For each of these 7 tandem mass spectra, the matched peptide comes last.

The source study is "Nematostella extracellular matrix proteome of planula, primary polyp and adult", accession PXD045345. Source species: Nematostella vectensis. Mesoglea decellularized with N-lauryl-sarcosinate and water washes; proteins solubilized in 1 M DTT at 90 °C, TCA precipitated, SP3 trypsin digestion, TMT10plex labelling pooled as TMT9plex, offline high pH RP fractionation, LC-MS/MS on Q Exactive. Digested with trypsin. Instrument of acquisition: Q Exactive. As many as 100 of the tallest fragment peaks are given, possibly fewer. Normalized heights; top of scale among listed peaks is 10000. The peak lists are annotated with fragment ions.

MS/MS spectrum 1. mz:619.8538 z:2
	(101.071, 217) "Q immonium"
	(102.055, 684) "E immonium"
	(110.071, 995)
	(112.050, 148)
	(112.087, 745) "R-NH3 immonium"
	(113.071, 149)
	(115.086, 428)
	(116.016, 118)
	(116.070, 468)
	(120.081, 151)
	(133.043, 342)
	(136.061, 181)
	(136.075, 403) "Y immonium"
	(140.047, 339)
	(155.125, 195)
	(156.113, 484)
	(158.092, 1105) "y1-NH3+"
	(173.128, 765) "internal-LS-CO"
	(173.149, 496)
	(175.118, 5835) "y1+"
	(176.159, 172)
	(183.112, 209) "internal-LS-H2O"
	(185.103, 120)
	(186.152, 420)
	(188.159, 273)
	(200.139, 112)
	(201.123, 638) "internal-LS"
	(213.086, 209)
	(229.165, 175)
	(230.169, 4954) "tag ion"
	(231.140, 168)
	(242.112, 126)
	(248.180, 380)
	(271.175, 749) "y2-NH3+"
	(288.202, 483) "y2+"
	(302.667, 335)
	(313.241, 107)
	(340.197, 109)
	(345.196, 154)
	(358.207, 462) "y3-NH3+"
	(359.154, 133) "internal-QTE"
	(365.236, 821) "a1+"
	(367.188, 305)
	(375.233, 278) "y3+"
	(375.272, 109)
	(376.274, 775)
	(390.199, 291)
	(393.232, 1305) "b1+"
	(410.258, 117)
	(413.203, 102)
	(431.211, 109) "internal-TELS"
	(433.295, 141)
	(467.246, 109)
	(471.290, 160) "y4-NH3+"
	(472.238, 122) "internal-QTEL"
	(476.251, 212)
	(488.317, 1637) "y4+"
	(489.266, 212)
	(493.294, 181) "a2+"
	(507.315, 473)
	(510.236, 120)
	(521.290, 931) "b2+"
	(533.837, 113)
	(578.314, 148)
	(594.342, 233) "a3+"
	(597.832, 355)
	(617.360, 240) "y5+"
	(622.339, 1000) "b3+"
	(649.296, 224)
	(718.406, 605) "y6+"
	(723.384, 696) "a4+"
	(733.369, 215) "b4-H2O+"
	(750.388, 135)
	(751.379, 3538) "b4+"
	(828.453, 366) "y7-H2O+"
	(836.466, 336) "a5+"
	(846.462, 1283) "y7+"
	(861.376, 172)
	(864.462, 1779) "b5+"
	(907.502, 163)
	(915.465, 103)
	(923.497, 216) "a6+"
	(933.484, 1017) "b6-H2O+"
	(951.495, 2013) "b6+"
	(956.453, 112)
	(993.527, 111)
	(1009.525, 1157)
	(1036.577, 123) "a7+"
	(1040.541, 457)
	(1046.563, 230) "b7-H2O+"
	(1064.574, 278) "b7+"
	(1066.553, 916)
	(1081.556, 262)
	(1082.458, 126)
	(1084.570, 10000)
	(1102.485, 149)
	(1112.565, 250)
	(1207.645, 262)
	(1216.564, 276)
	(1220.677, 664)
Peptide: [+229.1629]-YQTELSLR
Assignment confidence: very likely, 90%
Mods: a TMT 6/10/11-plex tag on the N-terminus; Theoretical neutral mass: 1237.6869 Da; Precursor error: +4.9 ppm; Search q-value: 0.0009

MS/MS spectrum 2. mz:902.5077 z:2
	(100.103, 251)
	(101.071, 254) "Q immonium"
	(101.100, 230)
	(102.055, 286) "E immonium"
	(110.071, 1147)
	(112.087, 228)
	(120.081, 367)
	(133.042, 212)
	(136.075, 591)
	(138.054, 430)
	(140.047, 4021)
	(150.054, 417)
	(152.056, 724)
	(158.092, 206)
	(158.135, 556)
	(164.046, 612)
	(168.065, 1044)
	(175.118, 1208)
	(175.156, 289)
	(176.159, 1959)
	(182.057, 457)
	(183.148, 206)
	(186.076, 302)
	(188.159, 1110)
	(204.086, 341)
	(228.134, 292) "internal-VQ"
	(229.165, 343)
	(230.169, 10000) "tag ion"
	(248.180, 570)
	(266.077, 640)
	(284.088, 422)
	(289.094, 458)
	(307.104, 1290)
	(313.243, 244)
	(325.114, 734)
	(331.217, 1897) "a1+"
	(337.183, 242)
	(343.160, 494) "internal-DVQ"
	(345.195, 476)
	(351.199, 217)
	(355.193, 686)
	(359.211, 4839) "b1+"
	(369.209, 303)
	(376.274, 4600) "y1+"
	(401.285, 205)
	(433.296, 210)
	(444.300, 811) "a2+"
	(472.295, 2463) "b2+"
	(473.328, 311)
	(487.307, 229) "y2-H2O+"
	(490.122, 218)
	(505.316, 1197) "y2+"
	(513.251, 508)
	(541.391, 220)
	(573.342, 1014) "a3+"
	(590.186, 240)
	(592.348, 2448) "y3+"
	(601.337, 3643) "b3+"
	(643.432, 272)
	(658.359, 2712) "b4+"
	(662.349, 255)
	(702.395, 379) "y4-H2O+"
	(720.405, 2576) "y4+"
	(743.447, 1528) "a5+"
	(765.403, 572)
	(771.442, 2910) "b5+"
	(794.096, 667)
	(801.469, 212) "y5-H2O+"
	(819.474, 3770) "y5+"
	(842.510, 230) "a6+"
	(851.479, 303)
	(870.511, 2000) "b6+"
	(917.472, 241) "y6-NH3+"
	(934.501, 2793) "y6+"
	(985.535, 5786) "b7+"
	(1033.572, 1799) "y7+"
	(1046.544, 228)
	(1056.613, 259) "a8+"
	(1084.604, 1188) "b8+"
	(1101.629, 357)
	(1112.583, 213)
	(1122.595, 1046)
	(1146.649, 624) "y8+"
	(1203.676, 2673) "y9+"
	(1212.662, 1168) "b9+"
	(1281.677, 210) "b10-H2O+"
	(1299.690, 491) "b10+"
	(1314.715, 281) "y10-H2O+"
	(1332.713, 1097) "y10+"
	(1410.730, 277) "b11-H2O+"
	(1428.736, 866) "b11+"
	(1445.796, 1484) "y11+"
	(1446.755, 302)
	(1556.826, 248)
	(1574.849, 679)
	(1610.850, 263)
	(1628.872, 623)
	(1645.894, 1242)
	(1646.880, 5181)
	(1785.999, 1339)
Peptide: [+229.1629]-ELEGLVDVQSEK[+229.1629]
Assignment confidence: near certain, 99%
Mods: a TMT 6/10/11-plex tag on the N-terminus and a TMT 6/10/11-plex tag on K12; Theoretical neutral mass: 1803.0031 Da; Precursor error: -1.3 ppm; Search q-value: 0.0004; Protein: AAA+ ATPase domain-containing protein (NEMVEDRAFT_v1g244806, A7SF03)

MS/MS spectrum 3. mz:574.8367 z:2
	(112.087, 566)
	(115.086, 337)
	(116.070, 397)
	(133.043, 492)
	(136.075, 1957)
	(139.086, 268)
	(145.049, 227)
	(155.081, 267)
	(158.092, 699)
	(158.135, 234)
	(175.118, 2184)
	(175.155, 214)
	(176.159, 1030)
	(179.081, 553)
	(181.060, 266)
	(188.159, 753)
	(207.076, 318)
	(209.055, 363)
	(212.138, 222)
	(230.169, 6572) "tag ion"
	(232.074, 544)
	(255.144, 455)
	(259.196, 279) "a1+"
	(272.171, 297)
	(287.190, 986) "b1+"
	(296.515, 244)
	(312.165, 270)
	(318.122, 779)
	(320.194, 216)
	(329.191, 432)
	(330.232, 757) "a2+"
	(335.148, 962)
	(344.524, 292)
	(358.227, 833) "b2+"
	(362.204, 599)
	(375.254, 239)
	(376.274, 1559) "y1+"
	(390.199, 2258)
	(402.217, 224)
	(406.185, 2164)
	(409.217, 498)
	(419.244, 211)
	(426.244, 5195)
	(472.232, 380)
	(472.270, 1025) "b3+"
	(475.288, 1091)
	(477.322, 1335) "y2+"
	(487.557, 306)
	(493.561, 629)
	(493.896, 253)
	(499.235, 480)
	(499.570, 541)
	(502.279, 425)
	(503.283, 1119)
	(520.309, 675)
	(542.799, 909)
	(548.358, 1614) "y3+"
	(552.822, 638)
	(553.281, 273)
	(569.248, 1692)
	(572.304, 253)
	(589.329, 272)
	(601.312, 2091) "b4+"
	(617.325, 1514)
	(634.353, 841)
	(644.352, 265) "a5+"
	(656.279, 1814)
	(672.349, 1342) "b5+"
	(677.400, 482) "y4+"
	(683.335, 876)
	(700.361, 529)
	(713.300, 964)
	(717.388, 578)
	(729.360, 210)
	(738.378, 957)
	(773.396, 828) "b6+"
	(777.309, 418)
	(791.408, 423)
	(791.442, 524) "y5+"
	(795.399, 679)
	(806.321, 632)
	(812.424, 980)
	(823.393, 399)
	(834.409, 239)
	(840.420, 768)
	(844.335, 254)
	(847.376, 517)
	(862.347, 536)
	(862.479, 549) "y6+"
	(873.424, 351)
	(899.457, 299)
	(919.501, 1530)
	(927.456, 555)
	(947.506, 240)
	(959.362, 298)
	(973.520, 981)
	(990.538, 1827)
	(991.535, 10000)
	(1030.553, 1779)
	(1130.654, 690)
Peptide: [+229.1629]-GANEATK[+229.1629]
Assignment confidence: near certain, 99%
Mods: a TMT 6/10/11-plex tag on the N-terminus and a TMT 6/10/11-plex tag on K7; Theoretical neutral mass: 1147.6603 Da; Precursor error: -1.2 ppm; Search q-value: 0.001; Protein: Ribosomal protein eL8/eL30/eS12/Gadd45 domain-containing protein (NEMVEDRAFT_v1g170685, A7SHG4)

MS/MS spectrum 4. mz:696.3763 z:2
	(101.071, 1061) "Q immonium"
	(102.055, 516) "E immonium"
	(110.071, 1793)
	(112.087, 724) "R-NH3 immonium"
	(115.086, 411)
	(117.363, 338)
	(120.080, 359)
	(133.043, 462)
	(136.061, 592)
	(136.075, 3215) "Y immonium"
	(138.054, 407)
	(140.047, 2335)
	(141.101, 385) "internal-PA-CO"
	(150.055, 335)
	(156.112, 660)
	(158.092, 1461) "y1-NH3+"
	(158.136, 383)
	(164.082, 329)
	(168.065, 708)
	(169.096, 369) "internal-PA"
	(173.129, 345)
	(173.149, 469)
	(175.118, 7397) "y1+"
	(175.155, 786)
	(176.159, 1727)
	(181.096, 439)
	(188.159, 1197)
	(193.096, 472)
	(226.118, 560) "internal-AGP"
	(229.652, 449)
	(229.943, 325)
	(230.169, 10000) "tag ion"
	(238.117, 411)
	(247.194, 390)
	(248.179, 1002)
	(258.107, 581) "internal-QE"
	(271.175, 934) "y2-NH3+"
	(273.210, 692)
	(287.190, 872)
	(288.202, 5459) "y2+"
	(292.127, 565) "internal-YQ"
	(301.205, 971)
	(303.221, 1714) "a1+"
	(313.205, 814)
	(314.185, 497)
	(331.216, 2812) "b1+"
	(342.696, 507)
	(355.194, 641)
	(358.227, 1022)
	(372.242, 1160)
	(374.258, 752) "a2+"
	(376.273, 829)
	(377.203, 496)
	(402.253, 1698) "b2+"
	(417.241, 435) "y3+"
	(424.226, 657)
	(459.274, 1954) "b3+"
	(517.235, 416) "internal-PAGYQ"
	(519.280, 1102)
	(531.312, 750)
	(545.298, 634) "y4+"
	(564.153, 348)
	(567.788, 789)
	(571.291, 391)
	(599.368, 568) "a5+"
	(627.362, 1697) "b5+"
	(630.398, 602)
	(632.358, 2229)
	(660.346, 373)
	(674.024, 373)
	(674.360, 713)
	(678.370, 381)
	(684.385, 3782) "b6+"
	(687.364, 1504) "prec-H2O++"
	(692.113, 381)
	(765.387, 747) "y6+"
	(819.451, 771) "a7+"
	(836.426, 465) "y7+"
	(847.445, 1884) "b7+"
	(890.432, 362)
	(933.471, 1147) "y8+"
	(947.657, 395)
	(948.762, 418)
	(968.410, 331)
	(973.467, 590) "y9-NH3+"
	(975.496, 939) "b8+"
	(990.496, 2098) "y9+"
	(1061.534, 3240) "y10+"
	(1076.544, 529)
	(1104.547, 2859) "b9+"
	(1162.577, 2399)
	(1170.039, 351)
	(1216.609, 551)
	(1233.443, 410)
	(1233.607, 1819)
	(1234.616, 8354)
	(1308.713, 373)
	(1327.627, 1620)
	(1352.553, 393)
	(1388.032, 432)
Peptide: [+229.1629]-TAGPAGYQELR
Assignment confidence: near certain, 99%
Mods: a TMT 6/10/11-plex tag on the N-terminus; Theoretical neutral mass: 1390.7408 Da; Precursor error: -2.0 ppm; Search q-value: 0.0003; Protein: Dienelactone hydrolase domain-containing protein (NEMVEDRAFT_v1g164392, A7RZ37)

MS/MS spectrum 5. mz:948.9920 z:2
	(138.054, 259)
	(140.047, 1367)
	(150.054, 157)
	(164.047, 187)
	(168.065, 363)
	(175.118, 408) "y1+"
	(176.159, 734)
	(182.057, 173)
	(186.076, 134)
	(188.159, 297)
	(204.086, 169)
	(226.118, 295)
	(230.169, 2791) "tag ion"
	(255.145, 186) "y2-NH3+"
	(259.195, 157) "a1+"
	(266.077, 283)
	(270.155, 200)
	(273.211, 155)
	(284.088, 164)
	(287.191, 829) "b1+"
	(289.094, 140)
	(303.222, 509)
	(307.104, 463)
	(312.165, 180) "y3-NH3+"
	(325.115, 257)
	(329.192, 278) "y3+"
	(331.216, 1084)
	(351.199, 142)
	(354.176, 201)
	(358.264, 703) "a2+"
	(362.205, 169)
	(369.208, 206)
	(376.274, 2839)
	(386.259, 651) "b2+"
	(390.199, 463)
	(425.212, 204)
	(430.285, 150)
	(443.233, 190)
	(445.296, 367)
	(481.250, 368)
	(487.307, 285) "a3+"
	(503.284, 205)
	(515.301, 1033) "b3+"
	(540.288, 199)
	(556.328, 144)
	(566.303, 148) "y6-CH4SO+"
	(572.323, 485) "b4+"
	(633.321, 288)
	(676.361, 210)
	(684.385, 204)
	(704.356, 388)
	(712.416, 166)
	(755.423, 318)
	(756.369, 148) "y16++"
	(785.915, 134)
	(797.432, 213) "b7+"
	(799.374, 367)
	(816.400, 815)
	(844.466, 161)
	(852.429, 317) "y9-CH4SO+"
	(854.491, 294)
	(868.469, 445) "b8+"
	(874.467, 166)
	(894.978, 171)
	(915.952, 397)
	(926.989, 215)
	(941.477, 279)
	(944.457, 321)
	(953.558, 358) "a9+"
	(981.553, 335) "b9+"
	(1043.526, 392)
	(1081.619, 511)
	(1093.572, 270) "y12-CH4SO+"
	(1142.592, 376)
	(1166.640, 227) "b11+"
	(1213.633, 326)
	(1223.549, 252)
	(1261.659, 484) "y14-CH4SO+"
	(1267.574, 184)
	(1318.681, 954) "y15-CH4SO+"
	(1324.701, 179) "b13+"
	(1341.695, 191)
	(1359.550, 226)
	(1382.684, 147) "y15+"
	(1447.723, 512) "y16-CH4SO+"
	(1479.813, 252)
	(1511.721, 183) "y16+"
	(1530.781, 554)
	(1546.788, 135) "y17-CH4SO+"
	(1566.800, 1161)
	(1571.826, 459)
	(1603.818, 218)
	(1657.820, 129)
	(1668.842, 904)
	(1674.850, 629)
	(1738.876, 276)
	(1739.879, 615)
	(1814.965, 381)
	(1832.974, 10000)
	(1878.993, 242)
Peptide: [+229.1629]-GVEGPAGAIGQTGPM[+15.9949]GPR
Assignment confidence: very likely, 90%
Mods: a TMT 6/10/11-plex tag on the N-terminus and oxidation on M15; Theoretical neutral mass: 1895.9726 Da; Precursor error: -1.7 ppm; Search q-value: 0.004; Protein: Uncharacterized protein (NEMVEDRAFT_v1g205488, A7S1U6)

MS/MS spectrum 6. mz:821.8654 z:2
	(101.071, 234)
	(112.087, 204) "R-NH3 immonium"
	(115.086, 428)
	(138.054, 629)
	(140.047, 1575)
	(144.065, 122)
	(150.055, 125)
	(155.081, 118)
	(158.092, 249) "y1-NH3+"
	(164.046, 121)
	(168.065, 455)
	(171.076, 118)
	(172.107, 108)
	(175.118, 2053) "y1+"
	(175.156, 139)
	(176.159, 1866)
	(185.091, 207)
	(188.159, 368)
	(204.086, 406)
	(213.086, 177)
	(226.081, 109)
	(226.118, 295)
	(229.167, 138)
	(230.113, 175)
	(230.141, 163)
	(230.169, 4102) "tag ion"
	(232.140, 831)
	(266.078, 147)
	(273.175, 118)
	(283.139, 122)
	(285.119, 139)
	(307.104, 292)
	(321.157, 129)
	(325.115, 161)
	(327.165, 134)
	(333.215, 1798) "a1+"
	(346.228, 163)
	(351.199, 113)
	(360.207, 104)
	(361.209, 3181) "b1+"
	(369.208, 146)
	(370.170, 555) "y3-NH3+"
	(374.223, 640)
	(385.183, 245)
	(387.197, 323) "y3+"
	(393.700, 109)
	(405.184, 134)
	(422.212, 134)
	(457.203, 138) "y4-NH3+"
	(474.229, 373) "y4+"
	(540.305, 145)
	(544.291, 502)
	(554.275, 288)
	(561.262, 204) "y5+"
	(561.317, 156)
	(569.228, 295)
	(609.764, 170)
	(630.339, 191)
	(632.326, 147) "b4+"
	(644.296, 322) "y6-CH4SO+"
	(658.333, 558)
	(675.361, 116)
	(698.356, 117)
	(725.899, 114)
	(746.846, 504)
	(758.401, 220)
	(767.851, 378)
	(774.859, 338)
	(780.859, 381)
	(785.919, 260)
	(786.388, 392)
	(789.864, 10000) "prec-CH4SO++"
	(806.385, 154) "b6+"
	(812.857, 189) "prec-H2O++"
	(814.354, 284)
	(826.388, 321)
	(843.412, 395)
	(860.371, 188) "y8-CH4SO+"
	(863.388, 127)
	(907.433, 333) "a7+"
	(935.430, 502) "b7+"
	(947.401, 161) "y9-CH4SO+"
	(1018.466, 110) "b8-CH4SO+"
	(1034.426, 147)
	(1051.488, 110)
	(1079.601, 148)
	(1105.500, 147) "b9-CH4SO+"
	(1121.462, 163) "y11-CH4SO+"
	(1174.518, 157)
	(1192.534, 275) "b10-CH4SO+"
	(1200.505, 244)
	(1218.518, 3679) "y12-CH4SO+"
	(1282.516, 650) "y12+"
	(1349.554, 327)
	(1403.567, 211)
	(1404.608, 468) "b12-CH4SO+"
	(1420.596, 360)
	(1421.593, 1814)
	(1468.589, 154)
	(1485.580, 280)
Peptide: [+229.1629]-MPSSSSEM[+15.9949]SSPDR
Assignment confidence: near certain, 99%
Mods: a TMT 6/10/11-plex tag on the N-terminus and oxidation on M8; Theoretical neutral mass: 1641.7177 Da; Precursor error: -0.9 ppm; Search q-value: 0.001; Protein: START domain-containing protein (NEMVEDRAFT_v1g240754, A7RUB3)

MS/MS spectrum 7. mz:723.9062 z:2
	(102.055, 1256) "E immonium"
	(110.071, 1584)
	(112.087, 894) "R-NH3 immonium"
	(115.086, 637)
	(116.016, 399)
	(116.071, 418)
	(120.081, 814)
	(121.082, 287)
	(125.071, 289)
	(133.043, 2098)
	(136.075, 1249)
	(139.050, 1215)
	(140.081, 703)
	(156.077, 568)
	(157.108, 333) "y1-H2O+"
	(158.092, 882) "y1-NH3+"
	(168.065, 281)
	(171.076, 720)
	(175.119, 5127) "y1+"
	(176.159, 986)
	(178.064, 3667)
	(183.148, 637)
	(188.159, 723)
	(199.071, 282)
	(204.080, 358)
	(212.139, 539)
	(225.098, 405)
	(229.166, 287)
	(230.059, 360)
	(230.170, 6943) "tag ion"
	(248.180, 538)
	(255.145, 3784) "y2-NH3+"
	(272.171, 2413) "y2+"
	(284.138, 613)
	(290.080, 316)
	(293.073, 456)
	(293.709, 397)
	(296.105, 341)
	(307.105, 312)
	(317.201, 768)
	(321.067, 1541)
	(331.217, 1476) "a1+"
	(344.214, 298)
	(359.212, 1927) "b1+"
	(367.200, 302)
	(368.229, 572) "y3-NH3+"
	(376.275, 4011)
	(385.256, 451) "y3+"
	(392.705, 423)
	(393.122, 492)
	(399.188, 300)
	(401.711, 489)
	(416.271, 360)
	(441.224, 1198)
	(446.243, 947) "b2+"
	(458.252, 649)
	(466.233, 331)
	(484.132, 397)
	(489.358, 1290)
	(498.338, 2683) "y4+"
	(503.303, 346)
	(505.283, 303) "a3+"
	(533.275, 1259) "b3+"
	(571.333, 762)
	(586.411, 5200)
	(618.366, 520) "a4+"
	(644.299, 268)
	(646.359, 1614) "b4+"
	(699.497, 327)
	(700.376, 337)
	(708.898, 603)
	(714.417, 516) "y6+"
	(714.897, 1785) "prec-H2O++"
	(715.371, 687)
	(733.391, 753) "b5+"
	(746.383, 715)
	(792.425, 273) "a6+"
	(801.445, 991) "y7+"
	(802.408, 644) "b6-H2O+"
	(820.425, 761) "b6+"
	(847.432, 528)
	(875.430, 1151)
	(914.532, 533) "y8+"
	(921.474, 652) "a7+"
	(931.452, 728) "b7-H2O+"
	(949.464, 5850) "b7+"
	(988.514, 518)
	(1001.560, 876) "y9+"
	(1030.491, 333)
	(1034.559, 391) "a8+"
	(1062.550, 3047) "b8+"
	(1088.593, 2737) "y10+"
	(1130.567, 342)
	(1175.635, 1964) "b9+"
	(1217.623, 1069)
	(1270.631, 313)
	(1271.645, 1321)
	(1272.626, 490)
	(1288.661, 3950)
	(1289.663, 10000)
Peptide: [+229.1629]-ESSISSEILPR
Assignment confidence: near certain, 99%
Mods: a TMT 6/10/11-plex tag on the N-terminus; Theoretical neutral mass: 1445.7929 Da; Precursor error: +3.4 ppm; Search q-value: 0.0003; Protein: Protein PTHB1 (NEMVEDRAFT_v1g10499, A7STA0)